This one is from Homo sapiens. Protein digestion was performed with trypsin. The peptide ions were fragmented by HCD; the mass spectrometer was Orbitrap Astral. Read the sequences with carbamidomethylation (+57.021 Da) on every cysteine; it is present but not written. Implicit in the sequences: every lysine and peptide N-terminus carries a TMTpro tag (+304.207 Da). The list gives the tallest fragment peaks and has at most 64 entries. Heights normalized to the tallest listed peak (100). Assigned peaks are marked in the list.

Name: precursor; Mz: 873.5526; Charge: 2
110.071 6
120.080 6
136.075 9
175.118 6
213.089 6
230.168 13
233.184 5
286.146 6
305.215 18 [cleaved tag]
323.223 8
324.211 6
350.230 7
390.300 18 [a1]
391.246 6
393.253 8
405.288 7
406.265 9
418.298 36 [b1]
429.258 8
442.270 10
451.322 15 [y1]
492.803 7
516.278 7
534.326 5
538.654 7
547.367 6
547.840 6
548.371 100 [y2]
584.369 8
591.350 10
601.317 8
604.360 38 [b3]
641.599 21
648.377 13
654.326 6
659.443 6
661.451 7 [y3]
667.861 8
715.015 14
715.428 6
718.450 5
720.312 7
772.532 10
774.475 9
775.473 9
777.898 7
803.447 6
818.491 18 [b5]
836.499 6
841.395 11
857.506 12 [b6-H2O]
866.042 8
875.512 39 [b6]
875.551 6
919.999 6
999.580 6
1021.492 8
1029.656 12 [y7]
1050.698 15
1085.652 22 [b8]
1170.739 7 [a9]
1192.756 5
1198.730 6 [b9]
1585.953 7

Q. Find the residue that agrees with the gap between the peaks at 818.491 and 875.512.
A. Measured gap 57.021 versus residue mass 57.021: a match to glycine (G).

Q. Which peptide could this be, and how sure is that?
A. LADLTGPIIPK [99%]

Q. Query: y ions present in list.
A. y1, y2, y3 and y7.

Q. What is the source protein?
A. Tropomodulin-1 (TMOD1, P28289), residues 344 to 354.